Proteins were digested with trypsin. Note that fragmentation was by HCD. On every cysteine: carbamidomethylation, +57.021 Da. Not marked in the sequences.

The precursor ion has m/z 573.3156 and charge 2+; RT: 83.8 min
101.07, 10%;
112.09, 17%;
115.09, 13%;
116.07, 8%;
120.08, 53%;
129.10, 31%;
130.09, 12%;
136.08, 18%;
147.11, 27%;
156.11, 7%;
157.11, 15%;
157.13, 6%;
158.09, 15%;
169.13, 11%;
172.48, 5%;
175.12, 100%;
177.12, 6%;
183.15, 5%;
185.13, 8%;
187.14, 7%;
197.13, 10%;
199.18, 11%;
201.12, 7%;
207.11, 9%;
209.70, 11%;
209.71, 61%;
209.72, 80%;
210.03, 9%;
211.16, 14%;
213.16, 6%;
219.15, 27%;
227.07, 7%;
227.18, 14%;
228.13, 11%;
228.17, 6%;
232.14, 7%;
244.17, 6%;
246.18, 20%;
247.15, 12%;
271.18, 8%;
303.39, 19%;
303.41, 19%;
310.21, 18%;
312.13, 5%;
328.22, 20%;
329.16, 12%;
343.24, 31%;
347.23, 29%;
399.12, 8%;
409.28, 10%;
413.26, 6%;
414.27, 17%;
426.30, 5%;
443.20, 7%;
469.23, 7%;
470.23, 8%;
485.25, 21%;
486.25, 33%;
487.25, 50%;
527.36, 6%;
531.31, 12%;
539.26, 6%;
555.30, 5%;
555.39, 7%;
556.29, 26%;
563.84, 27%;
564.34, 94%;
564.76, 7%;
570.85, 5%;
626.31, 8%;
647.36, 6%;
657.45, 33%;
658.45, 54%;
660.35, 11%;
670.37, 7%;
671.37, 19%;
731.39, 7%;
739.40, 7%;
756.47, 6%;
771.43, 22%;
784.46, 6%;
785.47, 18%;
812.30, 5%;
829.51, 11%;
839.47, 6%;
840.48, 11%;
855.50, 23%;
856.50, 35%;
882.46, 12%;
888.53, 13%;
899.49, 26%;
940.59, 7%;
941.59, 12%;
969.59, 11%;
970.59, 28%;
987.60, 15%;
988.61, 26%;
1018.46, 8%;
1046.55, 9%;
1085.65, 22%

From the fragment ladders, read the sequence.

The neutral mass of the precursor (m/z 573.3156, 2+) is 1144.617 Da.

y series from the C-terminal end, starting value H2O + H+ (19.018):
y1 147.11: +128.09 = K
y2 246.18: +99.07 = V
y3 343.24: +97.06 = P
y4 414.27: +71.03 = A
y5 527.36: +113.09 = L/I
y7 771.43: +244.07 = maybe D + E, or M(+15.99) + P; order not shown
y8 899.49: +128.06 = Q
y9 1046.55: +147.06 = F
The last y ion falls 99.07 short of MH+, which corresponds to V

These steps get as far as VFQ[gap 244.07]LAPVK, leaving the gaps open. L stands for leucine or isoleucine, which have the same mass.

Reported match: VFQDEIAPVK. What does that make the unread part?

- DE: calculated 244.070, observed 244.07
The whole peptide comes to 1144.613 Da, against 1144.617 measured.

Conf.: 99%
Identified fragments:
101.07,imm. Q
120.08,imm. F
129.10,y1-H2O
130.09,y1-NH3
147.11,y1
219.15,a2
228.17,y2-H2O
246.18,y2
247.15,b2
343.24,y3
414.27,y4
527.36,y5
771.43,y7
882.46,y8-NH3
899.49,y8
1046.55,y9
Looks chimeric with: QDDGAEGLWR (2+), giving y1 175.12, y4 531.31, y5 660.35, y6 731.39, y9 1018.46